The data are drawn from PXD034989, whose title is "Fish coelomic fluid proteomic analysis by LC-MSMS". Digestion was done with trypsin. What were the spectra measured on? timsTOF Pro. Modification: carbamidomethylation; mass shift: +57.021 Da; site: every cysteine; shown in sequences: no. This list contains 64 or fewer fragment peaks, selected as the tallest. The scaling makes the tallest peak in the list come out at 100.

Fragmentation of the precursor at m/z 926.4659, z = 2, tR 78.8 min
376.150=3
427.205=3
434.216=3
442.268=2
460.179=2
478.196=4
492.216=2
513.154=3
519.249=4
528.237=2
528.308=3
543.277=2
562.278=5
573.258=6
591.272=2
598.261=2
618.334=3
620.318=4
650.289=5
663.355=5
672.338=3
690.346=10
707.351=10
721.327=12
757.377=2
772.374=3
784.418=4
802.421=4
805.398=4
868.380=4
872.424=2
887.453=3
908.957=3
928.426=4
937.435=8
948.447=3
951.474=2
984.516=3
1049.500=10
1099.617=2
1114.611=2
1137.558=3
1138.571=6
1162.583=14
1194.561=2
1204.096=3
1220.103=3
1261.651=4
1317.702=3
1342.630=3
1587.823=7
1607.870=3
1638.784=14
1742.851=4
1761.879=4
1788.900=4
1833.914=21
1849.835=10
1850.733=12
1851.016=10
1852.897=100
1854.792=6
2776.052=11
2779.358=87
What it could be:
1. QDFSLVITQVAMTDQR (0.99)
Calculated monoisotopic mass: 1850.9196 Da
Precursor error: -1.3 ppm
Bonds covered: 7 of 15
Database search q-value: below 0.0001
Measured neutral mass: 1850.917 Da
Stretches of unproven order: Q1-L5, Q9-V10, T13-R16
Peaks accounted for: b4-H2O (460.179), y4 (519.249), b5-H2O (573.258), b5 (591.272), y5 (650.289), b6-H2O (672.338), b6 (690.346), y6 (721.327), b8-NH3 (887.453), y8 (948.447), y9 (1049.500), y10 (1162.583), y11 (1261.651)
Likely interfering peptide: VLLDSWSLTESSVVCR (2+), giving y3 (434.216), y5 (620.318), y6 (707.351), y8 (937.435), y10 (1137.558)